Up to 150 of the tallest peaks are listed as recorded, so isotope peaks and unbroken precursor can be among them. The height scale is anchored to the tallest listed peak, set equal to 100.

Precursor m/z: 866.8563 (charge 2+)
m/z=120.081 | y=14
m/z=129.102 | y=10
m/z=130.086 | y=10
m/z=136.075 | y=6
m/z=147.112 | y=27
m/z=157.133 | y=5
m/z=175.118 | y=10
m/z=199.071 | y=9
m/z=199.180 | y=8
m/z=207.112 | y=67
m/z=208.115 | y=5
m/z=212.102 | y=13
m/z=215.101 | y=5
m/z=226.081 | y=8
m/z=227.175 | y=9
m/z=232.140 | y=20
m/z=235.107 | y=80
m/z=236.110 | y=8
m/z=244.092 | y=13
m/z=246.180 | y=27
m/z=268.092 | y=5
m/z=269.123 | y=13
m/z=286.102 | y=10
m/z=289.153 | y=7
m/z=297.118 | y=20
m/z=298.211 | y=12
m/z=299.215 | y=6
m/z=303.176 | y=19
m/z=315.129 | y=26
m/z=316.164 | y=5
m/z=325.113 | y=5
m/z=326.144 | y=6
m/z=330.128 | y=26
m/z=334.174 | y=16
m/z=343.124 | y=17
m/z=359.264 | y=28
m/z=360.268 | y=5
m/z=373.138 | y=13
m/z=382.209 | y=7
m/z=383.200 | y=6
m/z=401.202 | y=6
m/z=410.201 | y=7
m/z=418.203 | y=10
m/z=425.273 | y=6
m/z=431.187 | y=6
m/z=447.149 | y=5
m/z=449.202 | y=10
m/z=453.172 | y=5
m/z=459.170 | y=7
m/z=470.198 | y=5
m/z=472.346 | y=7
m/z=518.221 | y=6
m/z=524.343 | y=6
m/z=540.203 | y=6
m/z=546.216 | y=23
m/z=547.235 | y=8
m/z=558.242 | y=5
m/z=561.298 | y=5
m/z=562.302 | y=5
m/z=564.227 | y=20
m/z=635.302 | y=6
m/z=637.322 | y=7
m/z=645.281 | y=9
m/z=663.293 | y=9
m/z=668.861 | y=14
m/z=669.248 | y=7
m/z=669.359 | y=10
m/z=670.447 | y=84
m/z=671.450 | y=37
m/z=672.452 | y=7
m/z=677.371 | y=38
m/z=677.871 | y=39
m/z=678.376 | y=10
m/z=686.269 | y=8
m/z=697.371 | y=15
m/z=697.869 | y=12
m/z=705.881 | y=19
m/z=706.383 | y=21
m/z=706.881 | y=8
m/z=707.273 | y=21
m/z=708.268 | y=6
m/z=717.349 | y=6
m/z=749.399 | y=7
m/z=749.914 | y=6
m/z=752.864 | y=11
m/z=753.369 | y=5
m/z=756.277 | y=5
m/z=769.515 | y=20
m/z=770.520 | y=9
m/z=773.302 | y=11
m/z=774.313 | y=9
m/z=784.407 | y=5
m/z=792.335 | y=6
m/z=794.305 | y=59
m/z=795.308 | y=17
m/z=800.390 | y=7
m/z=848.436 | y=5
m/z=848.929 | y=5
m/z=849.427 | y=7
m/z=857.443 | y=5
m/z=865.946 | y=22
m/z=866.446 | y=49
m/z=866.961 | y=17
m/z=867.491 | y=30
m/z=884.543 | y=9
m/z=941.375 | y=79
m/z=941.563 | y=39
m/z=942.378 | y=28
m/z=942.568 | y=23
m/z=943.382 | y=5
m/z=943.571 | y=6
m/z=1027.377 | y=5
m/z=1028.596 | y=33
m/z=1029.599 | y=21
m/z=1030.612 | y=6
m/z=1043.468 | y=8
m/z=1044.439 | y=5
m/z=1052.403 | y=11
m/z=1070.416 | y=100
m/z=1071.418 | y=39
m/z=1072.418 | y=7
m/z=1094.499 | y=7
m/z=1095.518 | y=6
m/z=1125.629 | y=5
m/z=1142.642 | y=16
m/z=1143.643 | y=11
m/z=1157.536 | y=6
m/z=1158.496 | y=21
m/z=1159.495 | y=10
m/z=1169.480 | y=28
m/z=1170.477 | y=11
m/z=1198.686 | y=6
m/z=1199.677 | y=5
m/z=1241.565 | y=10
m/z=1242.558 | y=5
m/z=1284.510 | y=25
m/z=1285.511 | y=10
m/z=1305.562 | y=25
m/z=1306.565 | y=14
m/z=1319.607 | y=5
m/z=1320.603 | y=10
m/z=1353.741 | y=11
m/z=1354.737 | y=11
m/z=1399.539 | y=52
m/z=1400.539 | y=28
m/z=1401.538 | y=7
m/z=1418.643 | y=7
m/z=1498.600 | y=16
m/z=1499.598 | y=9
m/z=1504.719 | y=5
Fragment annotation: y1+ = 175.118 | y2+ = 232.140 | y3+ = 303.176 | y4+ = 418.203 | y6+ = 707.273 | y7+ = 794.305 | y8+ = 941.375 | y9+ = 1070.416 | y10+ = 1169.480 | y11+ = 1284.510 | y12+ = 1399.539 | y13+ = 1498.600 | b2+ = 235.107 | b3+ = 334.174 | b4+ = 449.202 | b5+ = 564.227 | b6+ = 663.293 | b7+ = 792.335 | y9-H2O+ = 1052.403 | b3-H2O+ = 316.164 | b4-H2O+ = 431.187 | b5-H2O+ = 546.216 | b6-H2O+ = 645.281 | a2+ = 207.112 | a6+ = 635.302 | internal-VD = 215.101 | internal-DAG = 244.092 | internal-VDD = 330.128 | internal-DDVE = 459.170 | imm(F) = 120.081 | a2+ isotope = 208.115 | b2+ isotope = 236.110 | y7+ isotope = 795.308 | y8+ isotope = 942.378 | y8+ 2nd isotope = 943.382 | y9+ isotope = 1071.418 | y9+ 2nd isotope = 1072.418 | y10+ isotope = 1170.477 | y11+ isotope = 1285.511 | y12+ isotope = 1400.539 | y12+ 2nd isotope = 1401.538 | y13+ isotope = 1499.598
First choice: SFVDDVEFSC(+57.02)EDAGR (99%)
Modifications: carbamidomethylation on C10 | Formula: C72H105N19O29S | Monoisotopic mass: 1731.7046 Da | Error: -3.8 ppm | Intensity explained: 42% | Backbone bonds with an ion: 12 of 14 | Order not fixed by the main ion series: S1-F2, C10-E11

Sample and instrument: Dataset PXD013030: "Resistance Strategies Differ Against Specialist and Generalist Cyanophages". Sample conditions: organism: Synechococcus; treatment: cyanophage infection. Proteolysis: trypsin. Data were collected with HCD fragmentation on Q Exactive.